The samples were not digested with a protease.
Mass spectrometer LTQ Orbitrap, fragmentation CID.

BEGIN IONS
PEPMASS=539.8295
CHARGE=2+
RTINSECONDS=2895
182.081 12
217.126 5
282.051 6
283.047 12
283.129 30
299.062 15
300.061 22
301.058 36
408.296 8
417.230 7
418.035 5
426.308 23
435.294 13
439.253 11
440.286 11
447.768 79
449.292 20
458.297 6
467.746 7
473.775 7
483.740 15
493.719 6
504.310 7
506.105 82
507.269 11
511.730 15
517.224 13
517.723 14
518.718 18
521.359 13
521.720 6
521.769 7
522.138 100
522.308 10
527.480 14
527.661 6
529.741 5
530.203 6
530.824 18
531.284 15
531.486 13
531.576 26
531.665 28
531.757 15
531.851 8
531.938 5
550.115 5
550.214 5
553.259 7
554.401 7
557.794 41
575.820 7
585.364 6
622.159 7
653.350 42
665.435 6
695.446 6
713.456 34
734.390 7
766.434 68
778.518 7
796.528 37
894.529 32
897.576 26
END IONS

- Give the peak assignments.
  y(1)+ = 182.081, y(2)+ = 283.129, y(5)+ = 653.350, y(6)+ = 766.434, y(7)+ = 894.529, y(7)++ = 447.768, y(8)++ = 504.310, b(4)+ = 426.308, b(5)+ = 554.401, b(7)+ = 796.528, b(8)+ = 897.576, b(8)++ = 449.292, y(7)-NH3++ = 439.253, b(4)-H2O+ = 408.296, b(6)-H2O+ = 665.435, b(7)-H2O+ = 778.518, b(8)-H2O++ = 440.286, precursor-H2O++ = 530.824

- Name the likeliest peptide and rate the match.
  ALKIKEITY, high

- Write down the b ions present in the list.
  b4, b5, b7 and b8.

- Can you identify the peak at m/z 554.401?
  The peak at m/z 554.401 belongs to b(5)+, i.e. the first 5 residues (ALKIK), charge 1+.

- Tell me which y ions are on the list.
  y1, y2, y5, y6, y7 and y8.